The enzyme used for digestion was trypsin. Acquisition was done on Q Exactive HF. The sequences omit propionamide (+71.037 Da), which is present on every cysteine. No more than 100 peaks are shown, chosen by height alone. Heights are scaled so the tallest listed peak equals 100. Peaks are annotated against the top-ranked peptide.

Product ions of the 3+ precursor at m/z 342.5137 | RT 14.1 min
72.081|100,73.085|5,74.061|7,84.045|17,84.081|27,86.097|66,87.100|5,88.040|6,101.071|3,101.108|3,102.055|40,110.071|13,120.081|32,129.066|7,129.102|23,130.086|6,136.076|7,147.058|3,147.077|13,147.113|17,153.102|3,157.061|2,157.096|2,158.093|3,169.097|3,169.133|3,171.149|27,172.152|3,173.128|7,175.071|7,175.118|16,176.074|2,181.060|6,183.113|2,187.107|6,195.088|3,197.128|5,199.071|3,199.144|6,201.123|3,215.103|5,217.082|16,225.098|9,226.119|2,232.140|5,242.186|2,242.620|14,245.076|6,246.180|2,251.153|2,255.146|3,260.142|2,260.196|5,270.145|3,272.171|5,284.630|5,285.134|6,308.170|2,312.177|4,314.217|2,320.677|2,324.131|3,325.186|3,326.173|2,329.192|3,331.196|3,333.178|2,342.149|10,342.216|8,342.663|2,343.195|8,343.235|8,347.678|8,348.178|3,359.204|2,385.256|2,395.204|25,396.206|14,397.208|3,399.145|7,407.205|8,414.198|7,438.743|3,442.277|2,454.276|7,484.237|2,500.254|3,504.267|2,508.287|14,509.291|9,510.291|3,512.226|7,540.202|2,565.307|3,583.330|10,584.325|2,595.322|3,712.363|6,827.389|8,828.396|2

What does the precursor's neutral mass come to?
1024.519 Da, found by subtracting 1.00728 from the m/z and multiplying the difference by 3.

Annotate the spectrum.
imm. V at 72.081, imm. V isotope at 73.085, y1²⁺ at 74.061, imm. E-H2O at 84.045, imm. K-NH3 at 84.081, imm. L/I at 86.097, imm. L/I isotope at 87.100, imm. D at 88.040, imm. K at 101.108, imm. E at 102.055, imm. H at 110.071, y1-H2O at 129.102, y1-NH3 at 130.086, y1 at 147.113, a2 at 171.149, a2 isotope at 172.152, b2 at 199.144, y2-H2O at 242.186, y2 at 260.196, GHL internal at 308.170, EGH internal at 324.131, y6-H2O²⁺ at 347.678, y6-H2O²⁺ isotope at 348.178, y7²⁺ at 414.198, y4 at 454.276, y5-H2O at 565.307, y6 at 712.363, y7 at 827.389, y7 isotope at 828.396

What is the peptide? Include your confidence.
VVDEEGHLK
Confidence: 0.99

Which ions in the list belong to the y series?
y1, y2, y4, y6 and y7.